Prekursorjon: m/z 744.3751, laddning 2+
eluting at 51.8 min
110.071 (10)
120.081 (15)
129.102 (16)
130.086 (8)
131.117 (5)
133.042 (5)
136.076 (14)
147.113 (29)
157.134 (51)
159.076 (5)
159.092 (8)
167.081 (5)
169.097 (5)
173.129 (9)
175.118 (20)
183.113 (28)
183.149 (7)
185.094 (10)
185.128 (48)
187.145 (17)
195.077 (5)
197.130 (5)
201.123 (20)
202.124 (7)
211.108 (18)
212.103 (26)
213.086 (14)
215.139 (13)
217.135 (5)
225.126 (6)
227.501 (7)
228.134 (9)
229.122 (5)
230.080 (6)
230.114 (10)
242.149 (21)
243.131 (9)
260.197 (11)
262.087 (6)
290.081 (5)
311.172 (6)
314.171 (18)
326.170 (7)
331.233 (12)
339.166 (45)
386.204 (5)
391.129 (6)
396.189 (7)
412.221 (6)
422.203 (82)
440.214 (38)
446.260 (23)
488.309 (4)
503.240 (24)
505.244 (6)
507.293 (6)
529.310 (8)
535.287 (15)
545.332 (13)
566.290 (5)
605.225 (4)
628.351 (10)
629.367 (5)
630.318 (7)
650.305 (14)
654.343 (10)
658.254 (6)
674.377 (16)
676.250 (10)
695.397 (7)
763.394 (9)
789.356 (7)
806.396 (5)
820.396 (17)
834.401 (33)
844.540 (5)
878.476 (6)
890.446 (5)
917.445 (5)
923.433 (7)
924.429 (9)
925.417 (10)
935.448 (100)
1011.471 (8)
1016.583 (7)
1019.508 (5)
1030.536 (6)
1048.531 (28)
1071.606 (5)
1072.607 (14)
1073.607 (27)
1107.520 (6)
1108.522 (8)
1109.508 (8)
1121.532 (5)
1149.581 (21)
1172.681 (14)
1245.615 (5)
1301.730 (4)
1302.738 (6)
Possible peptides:
- [Gln->pyro-Glu]-QVQTLTC[Carbamidomethyl]EVDALK | 0.99
Calculated mass: 1486.7337 Da | Matched intensity: 58% | Backbone bonds with an ion: 11 of 12 | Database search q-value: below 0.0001 | From protein: Vimentin (VIM, P48616) | Position in protein: 322-334 | Residues the ladder does not order: Q1-V2
Interpreted peaks: 129.102 is y1-18, 130.086 is y1-17, 133.042 is Imm-C(cam), 147.113 is y1, 157.134 is int. AL-28, 183.113 is a2, 185.128 is int. AL, 187.145 is int. TL-28, 197.130 is int. TL-18, 211.108 is b2, 212.103 is int. QT-18, 215.139 is int. TL, 228.134 is int. VQ, 230.114 is int. QT, 260.197 is y2, 262.087 is int. TC[Carbamidomethyl], 290.081 is int. C[Carbamidomethyl]E, 311.172 is a3, 331.233 is y3, 339.166 is b3, 391.129 is int. TC[Carbamidomethyl]E, 412.221 is a4, 422.203 is b4-18, 440.214 is b4, 446.260 is y4, 535.287 is b5-18, 545.332 is y5, 566.290 is y10-18(2+), 630.318 is y11-18(2+), 654.343 is b6, 674.377 is y6, 834.401 is y7, 917.445 is y8-18, 935.448 is y8, 1048.531 is y9, 1149.581 is y10

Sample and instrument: The sample was sourced from Bos taurus. Sample details: strain: Holstein; material: rumen epithelium. Digestion of the proteins employed trypsin. Mass spectrometer: Q Exactive HF. Fragmentation method: HCD.